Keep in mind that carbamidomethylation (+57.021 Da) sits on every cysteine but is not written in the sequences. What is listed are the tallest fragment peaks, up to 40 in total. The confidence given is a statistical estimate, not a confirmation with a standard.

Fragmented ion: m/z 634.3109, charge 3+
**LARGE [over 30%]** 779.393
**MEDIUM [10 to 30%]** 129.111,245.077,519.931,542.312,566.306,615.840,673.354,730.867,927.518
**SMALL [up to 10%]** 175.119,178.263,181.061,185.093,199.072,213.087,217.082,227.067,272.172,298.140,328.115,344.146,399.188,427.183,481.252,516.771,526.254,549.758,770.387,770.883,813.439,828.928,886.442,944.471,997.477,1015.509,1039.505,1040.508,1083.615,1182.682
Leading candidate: EDVPDDVVAAYQGNRPR, 99%
Mods: none | Elemental formula: C80H125N25O29 | Mass error: +1.8 ppm | Explained intensity: 82% | Bond coverage: 12 of 16 | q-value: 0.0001 | Protein: Malate dehydrogenase (Oxaloacetate-decarboxylating) protein (tme, Q2KD75) | Protein's organism: Rhizobium etli | Stretches of unproven order: A10-G13, N14-R15
Assigned peaks: 175.119 (y1), 185.093 (internal-PD-CO), 213.087 (internal-PD), 217.082 (a2), 227.067 (b2-H2O), 245.077 (b2), 272.172 (y2), 328.115 (internal-PDD), 344.146 (b3), 427.183 (internal-DVPD), 481.252 (y8 2+), 516.771 (y9 2+), 519.931 (y14 3+), 526.254 (internal-PDDVV), 542.312 (y4), 566.306 (y10 2+), 615.840 (y11 2+), 673.354 (y12 2+), 730.867 (y13 2+), 770.387 (y14-H2O 2+), 770.883 (y14-NH3 2+), 779.393 (y14 2+), 828.928 (y15 2+), 886.442 (y16 2+), 944.471 (y8-NH3), 1015.509 (y9-NH3)

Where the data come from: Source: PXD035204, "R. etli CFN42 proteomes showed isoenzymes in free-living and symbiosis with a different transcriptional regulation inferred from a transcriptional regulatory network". The sample was taken from Rhizobium etli CFN 42. Recorded for this sample: strain: CFN42; material: free-living cells; setting: free-living culture; time: 6 h growth; medium: minimal medium with ammonium chloride and succinate. Cleavage enzyme: trypsin. Fragmentation: HCD; instrument: LTQ.